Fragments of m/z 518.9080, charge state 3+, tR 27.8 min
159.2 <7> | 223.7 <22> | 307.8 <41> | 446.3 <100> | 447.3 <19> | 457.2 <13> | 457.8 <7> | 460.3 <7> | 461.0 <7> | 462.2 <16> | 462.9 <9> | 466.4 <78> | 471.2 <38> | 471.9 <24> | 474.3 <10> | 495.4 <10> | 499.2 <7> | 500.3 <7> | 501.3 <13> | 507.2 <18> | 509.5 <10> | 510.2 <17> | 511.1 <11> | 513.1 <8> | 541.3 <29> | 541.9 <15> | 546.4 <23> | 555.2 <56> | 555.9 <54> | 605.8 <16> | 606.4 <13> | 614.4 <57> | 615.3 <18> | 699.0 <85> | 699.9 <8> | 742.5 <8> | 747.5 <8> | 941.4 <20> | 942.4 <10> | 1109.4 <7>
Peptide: ASWEGHWSPAPSSR (99%)
Calculated monoisotopic mass: 1553.7011 Da
Error: +0.7 ppm
Ions assigned:
223.7  y4^2
307.8  y6^2
446.3  y4
447.3  y4+i
460.3  y12-H2O^3
462.2  b8-H2O^2
466.4  y12^3
471.2  b8^2
474.3  b4
495.4  y13^3
499.2  y5-H2O
500.3  y5-NH3
541.3  y10^2
546.4  b10-H2O^2
555.2  b10^2
605.8  y11^2
614.4  y6
615.3  y6+i
699.0  y12^2
742.5  y13^2
941.4  b8
942.4  b8+i
1109.4  b10

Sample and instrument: Synthetic tryptic peptide pools, 1 h LC gradient, Orbitrap Fusion Lumos, DDA with HCD, ion trap CID, ETD fragmentation methods. The sample: run type: standard; material: synthetic tryptic peptide pool. The fragments were produced by CID. Fragment m/z values are accurate only to about 0.5. These are synthetic peptides, not a digest.